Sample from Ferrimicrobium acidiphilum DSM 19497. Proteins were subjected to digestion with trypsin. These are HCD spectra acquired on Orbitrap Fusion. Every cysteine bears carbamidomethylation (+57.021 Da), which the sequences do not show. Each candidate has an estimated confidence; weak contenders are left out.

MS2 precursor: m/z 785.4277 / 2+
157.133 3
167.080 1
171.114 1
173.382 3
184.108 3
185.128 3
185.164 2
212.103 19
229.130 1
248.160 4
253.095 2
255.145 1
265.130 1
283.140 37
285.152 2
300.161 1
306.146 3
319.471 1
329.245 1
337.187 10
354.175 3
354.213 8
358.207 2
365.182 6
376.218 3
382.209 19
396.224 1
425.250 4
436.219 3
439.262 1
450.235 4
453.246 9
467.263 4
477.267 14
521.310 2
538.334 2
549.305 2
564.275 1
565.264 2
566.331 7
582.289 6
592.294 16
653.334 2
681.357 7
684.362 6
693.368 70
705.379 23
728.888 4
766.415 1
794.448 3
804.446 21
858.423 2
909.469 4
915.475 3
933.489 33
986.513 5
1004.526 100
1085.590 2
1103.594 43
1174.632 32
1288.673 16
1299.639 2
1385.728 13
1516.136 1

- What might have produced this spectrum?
  LAPNAVAEVIDTQTK
Confidence in the match: 99%
Competing matches: none close

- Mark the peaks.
  157.133 a2, 171.114 internal AV, 184.108 internal PN-CO, 185.128 b2, 212.103 internal PN, 248.160 y2, 283.140 internal APN, 354.175 internal APNA, 358.207 y3-H2O, 376.218 y3, 382.209 internal PNAV, 396.224 b4, 450.235 b5-NH3, 453.246 internal PNAVA, 467.263 b5, 477.267 y4, 538.334 a6, 549.305 b6-NH3, 566.331 b6, 582.289 internal PNAVAE, 592.294 y5, 684.362 y13-H2O(2+), 693.368 y13(2+), 705.379 y6, 728.888 y14(2+), 766.415 b8, 804.446 y7, 915.475 y8-H2O, 933.489 y8, 986.513 y9-H2O, 1004.526 y9, 1085.590 y10-H2O, 1103.594 y10, 1174.632 y11, 1288.673 y12, 1385.728 y13